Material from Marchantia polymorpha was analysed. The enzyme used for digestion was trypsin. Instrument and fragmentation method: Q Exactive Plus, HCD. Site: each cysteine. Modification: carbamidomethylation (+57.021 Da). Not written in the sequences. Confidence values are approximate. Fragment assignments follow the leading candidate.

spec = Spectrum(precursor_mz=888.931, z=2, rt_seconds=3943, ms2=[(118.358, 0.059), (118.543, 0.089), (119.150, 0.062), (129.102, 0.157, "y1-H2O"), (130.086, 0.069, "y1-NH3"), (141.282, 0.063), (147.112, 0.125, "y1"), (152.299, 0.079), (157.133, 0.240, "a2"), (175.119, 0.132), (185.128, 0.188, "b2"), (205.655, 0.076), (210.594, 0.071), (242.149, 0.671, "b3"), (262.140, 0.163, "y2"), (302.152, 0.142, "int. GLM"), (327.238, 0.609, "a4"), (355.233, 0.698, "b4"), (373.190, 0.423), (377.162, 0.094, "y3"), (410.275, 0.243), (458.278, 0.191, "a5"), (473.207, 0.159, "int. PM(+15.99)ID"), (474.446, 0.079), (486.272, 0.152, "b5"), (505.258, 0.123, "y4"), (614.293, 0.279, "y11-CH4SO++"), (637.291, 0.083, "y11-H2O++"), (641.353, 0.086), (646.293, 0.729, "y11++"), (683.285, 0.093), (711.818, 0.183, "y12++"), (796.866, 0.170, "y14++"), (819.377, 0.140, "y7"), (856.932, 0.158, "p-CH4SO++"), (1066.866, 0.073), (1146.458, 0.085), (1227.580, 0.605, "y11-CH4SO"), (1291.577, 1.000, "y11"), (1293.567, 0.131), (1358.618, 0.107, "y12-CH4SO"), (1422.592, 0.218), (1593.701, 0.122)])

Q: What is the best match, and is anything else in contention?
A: AIGLMPM(+15.99)IDQGEKDDK
Reliability: very strong
Competing matches: none in contention